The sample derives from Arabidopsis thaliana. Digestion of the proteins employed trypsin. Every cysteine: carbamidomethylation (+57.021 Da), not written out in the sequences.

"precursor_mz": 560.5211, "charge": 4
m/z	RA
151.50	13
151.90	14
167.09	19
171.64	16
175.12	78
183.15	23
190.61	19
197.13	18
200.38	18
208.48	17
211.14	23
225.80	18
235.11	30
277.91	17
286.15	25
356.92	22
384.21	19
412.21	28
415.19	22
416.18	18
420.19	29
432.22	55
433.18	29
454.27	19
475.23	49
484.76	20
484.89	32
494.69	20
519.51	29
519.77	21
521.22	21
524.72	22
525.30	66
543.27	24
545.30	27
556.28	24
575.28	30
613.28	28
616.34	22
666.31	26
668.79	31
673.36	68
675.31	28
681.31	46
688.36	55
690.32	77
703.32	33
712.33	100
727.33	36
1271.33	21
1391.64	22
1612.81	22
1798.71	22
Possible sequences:
* IPSAVGYQPTLASDLGALQER with an iron(III) ion in place of three protons (+52.911 Da) (unlocalised) (confidence 0.90)
Matched peaks:
- 175.12: y1
- 183.15: a2
- 211.14: b2
- 286.15: y2-H2O
- 432.22: y3
- 521.22: y9^2
- 525.30: b6
- 545.30: y4
- 575.28: internal PSAVGY
- 613.28: y11^2
- 616.34: y5
- 673.36: y6
- 688.36: b7
- 703.32: y13-H2O^2
- 712.33: y13^2